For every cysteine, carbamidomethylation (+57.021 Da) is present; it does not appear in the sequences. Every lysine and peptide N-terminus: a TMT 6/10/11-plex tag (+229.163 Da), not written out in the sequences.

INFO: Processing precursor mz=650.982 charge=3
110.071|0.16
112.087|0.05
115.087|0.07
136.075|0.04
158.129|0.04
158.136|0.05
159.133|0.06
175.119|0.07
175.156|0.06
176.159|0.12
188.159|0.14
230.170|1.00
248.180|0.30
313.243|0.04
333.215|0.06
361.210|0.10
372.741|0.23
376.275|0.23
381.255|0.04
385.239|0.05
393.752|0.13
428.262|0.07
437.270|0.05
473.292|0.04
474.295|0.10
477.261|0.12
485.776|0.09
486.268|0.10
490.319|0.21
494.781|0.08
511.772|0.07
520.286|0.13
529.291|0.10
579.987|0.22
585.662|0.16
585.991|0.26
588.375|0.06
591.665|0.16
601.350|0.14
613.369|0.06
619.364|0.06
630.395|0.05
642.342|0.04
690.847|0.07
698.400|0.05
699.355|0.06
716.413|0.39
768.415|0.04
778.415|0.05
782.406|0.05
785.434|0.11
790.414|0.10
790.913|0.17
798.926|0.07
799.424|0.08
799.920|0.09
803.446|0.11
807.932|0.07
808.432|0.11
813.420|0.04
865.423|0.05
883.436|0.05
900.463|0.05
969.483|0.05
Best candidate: MLRRS(ph)DS(ph)PENK
Probability: 99%
Lower-ranked matches: none
Mods: phosphorylation on S5 and phosphorylation on S7 | Calculated monoisotopic mass: 1949.9201 Da | Protein: WW domain-containing adapter protein with coiled-coil (WAC, Q9BTA9) | Residues: 58-68 | Observed mass: 1949.924 Da | Order not fixed by the main ion series: S5-S7
Peak identities: {"112.087": "imm(R-NH3)", "230.170": "tag ion", "333.215": "a1", "361.210": "b1", "376.275": "y1", "385.239": "b4-NH3 2+", "393.752": "b4 2+", "428.262": "b5-H3PO4 2+", "473.292": "y2-NH3", "474.295": "b2", "485.776": "b6-H3PO4 2+", "490.319": "y2", "601.350": "y3-H2O", "613.369": "b3-NH3", "619.364": "y3", "630.395": "b3", "698.400": "y4-H2O", "716.413": "y4", "785.434": "y5-H3PO4", "900.463": "y6-H3PO4"}

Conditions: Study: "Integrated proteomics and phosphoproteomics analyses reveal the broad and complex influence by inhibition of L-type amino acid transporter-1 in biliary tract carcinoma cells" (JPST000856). In terms of species, the sample is from Homo sapiens. Sample conditions: strain: KKU-213; material: biliary tract cancer cells; extract: IMAC phosphopeptide enrichment. Protease for the digest: trypsin. Note that the instrument was Q Exactive.